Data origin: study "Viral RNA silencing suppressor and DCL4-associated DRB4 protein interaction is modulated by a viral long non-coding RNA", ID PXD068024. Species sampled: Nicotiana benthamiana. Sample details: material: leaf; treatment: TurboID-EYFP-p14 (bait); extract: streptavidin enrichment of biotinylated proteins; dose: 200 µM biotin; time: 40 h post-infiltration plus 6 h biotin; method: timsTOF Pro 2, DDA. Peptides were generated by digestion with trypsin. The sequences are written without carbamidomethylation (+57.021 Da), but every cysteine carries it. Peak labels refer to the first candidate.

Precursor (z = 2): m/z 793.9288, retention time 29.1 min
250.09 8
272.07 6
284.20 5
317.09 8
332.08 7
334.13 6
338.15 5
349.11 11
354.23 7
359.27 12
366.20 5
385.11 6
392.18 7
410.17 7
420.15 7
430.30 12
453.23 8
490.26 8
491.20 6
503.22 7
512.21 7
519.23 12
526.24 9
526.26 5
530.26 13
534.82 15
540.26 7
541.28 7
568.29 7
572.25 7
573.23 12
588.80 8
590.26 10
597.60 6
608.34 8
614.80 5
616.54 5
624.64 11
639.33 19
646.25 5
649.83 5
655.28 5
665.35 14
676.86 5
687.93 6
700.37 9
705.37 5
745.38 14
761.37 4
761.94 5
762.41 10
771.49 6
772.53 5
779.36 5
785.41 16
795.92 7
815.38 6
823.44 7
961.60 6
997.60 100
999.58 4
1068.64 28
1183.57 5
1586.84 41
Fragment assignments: 284.20 int(VAI); 359.27 y3; 420.15 int(ASNM[Oxidation]); 430.30 y4; 519.23 b5; 526.26 b6-CH4SO; 534.82 y10++; 572.25 b6-H2O; 573.23 b6-NH3; 590.26 b6; 608.34 y11++; 665.35 y12++; 700.37 y13-NH3++; 771.49 y7; 785.41 precursor-NH3++; 997.60 y9; 1068.64 y10; 1586.84 precursor
Hits: {"VASNM[Oxidation]APELEVAIVK": "99%"}
Modified residues: oxidation on M5 | Error: +2.8 ppm | Cleavages seen: 7 of 14 | Observed mass: 1585.843 Da | Order taken from the database: V1-S3, P7-E8, L9-V11, I13-K15